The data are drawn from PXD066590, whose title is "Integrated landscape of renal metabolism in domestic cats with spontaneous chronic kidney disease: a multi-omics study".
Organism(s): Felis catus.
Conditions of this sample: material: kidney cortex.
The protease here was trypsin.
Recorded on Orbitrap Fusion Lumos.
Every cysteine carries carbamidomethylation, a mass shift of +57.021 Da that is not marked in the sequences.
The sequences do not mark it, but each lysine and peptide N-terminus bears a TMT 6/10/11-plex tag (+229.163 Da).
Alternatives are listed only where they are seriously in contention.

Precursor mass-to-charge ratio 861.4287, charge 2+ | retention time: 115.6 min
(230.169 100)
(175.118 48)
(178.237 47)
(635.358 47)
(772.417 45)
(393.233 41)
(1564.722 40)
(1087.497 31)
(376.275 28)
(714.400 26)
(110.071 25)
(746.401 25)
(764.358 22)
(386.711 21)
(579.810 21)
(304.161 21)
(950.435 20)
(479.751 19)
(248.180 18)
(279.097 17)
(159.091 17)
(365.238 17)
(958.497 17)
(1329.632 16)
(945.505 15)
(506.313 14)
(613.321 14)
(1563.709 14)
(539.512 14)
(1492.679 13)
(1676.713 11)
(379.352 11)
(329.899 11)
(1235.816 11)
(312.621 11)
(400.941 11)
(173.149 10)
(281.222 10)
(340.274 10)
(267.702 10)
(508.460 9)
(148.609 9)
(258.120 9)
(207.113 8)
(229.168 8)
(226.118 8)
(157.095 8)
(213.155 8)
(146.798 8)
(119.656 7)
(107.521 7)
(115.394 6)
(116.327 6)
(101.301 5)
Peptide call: YLEHWLSMEER [high]
PTMs: only the fixed ones | Formula: C75[13C]4H117N18[15N]O22S | Mass error: -1.0 ppm | Share of listed intensity explained: 51% | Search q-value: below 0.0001 | Order taken from the database: L6-S7, M8-E9
Annotation: 110.07 = imm. H | 159.09 = imm. W | 175.12 = y1 | 230.17 = tag ion | 304.16 = y2 | 365.24 = a1 | 393.23 = b1 | 479.75 = b5++ | 506.31 = b2 | 579.81 = b7++ | 635.36 = b3 | 764.36 = y6 | 772.42 = b4 | 950.44 = y7 | 958.50 = b5 | 1087.50 = y8 | 1329.63 = y10